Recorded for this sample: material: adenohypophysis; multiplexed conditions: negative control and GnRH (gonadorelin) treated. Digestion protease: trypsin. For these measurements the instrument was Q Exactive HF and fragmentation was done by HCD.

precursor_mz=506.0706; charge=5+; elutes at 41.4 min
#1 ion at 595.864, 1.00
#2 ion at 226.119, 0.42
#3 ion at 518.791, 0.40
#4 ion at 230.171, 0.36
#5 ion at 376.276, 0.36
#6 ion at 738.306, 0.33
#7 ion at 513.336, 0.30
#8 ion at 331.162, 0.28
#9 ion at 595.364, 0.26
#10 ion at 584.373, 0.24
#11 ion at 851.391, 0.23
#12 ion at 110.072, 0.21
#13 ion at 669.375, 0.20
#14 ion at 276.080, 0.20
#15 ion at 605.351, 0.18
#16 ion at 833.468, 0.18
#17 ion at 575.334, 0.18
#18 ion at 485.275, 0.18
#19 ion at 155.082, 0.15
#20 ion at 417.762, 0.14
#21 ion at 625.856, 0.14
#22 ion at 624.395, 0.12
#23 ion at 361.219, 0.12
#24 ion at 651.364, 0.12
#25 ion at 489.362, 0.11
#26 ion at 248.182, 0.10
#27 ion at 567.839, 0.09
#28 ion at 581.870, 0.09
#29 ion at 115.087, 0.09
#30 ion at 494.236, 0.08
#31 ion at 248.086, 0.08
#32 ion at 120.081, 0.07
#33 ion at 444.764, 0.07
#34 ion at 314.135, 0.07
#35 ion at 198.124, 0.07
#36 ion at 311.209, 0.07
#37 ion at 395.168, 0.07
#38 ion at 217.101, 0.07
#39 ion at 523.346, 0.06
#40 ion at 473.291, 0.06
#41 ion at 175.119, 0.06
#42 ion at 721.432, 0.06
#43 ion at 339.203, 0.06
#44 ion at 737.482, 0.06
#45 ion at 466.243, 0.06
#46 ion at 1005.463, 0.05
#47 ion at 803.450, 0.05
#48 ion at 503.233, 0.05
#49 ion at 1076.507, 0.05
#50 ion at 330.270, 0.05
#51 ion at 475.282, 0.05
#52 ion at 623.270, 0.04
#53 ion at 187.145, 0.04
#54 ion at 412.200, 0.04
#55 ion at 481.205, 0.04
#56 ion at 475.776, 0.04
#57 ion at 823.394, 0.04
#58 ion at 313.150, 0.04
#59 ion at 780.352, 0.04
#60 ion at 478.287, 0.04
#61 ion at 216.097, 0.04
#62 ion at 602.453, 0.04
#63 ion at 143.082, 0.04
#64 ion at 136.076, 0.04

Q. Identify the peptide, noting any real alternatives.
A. AADHVEDLPGALSTLSDLHAHK(tmt)
Reliability: 99%

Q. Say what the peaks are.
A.
110.072,Imm-H
115.087,a2
143.082,b2
226.119,internal PGA
230.171,cleaved tag
339.203,internal LPGA
361.219,y4^2
376.276,y1
395.168,b4
417.762,y5^2
466.243,a5
481.205,internal DHVE
494.236,b5
503.233,b10^2
513.336,y2
518.791,y7^2
575.334,y8^2
584.373,y3
625.856,y9^2
669.375,y10^2
721.432,y4
738.306,b7
823.394,a8
851.391,b8
1005.463,b10
1076.507,b11